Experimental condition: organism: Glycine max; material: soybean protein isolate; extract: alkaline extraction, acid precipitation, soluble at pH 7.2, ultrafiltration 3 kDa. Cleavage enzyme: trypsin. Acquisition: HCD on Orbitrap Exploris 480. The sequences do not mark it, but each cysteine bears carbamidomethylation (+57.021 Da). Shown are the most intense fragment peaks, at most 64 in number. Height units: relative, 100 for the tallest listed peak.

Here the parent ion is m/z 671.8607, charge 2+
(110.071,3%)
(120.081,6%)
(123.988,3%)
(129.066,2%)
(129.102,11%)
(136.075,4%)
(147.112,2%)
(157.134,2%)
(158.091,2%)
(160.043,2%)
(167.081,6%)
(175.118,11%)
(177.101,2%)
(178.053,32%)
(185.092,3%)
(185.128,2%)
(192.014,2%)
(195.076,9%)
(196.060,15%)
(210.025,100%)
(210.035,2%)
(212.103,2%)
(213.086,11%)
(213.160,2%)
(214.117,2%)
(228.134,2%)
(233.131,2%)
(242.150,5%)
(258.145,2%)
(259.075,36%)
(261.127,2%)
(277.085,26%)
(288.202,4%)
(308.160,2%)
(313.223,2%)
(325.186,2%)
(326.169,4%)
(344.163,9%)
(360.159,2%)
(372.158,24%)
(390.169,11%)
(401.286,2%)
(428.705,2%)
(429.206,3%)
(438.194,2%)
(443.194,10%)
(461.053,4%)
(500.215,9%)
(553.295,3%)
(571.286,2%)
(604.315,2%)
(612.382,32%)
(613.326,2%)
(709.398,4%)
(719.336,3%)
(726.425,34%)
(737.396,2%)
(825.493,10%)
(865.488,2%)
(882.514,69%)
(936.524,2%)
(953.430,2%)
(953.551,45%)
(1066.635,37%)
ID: EM[+15.9949]LAGVNPNLIR
Probability correct: 99%
Modified residues: oxidation on M2
Molecular formula: C57H99N17O18S
Monoisotopic mass: 1341.7075 Da
Error: -0.5 ppm
Matched intensity: 63%
Backbone bonds with an ion: 9 of 11
Order taken from the database: E1-M2, P8-N9
Identified fragments:
- internal-AG, 129.066
- internal-LA-CO, 157.134
- y1-NH3, 158.091
- y1, 175.118
- internal-LA, 185.128
- internal-NP, 212.103
- b2-CH4SO, 213.086
- internal-VN, 214.117
- internal-NL, 228.134
- internal-M[+15.9949]L-CO, 233.131
- internal-LAG, 242.150
- b2-H2O, 259.075
- internal-M[+15.9949]L, 261.127
- b2, 277.085
- y2, 288.202
- internal-PNL, 325.186
- b3-CH4SO, 326.169
- b3-H2O, 372.158
- b3, 390.169
- y3, 401.286
- b4-H2O, 443.194
- b5-H2O, 500.215
- b6-CH4SO, 553.295
- y5, 612.382
- y6-NH3, 709.398
- y6, 726.425
- y7, 825.493
- y8-NH3, 865.488
- y8, 882.514
- y9-NH3, 936.524
- y9, 953.551
- y10, 1066.635